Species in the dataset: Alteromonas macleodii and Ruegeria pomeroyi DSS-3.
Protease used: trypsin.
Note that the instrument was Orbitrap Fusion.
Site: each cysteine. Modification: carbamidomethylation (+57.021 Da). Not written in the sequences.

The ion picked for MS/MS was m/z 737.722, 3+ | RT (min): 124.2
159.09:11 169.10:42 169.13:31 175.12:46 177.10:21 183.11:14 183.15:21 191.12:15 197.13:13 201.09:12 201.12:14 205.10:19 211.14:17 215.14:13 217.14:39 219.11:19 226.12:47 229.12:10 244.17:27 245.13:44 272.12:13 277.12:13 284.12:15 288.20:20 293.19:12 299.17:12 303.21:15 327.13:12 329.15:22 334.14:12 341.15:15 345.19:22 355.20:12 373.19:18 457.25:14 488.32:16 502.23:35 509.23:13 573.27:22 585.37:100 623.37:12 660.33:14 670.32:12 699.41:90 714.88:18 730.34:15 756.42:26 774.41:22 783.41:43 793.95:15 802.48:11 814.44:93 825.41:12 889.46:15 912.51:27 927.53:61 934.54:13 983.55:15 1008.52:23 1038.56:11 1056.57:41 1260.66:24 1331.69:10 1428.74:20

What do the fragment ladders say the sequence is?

Precursor m/z 737.722 at 3+ works out to 2210.144 Da neutral mass.

y ions read from the C-terminal end; the starting point is water plus a proton (19.018):
y1 175.12: +156.10 = R
y2 288.20: +113.08 = L/I
y4 488.32: +200.12 = tentatively L/I + S, or T + V, order unknown
y5 585.37: +97.05 = P
y6 699.41: +114.04 = N
y7 814.44: +115.03 = D
y8 927.53: +113.09 = L/I
y9 1056.57: +129.04 = E
y11 1260.66: +204.09 = tentatively F + G, order unknown
y12 1331.69: +71.03 = A
y13 1428.74: +97.05 = P
The gap from the last y ion to the whole peptide (MH+) is 782.41, which corresponds to an unresolved gap

The b series goes from the N-terminus, and its starting value is a proton (1.007):
b2 245.13: +244.12 = tentatively F + P, or L/I + M, order unknown
b(n) 573.27: +328.14 = an unresolved gap
b(n) 670.32: +97.05 = P
b(n) 783.41: +113.09 = L/I
b(n) 1008.52: +225.11 = tentatively P + Q, order unknown

The complement of y 1260.66 lies 57.02 from b 1008.52: G
The complement of y 1056.57 lies 147.07 from b 1008.52: F

Together the steps give [244.12][328.14]PLPAGFELDNP[200.12]LR, with each open stretch written as its mass. I and L are not distinguished.

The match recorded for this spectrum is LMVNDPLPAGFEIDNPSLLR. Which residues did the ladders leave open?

LM accounts for the 244.12 gap (calc. 244.125).
VND accounts for the 328.14 gap (calc. 328.138).
SL accounts for the 200.12 gap (calc. 200.116).
Whole peptide: calculated 2210.141 Da, measured 2210.144.

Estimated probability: 99%
Fragment ions:
mz,ion
585.37,y_5
814.44,y_7
699.41,y_6
927.53,y_8
226.12,int(PAG)
175.12,y_1
245.13,b_2
783.41,b_7
169.10,int(PA)
1056.57,y_9
217.14,a_2
502.23,int(PAGFE)
1260.66,y_11
1008.52,b_10
573.27,b_5
329.15,int(VND)
177.10,int(GF-CO)
183.15,int(PL-CO)
1428.74,y_13
288.20,y_2
205.10,int(GF)
714.88,y_13 2+
373.19,int(PAGF)
211.14,int(PL)
488.32,y_4
201.12,int(SL)
183.11,int(SL-H2O)
277.12,int(FE)
670.32,b_6
327.13,int(NDP)
293.19,y_5 2+
334.14,int(GFE)
1038.56,y_9-H2O
1331.69,y_12
229.12,int(ID)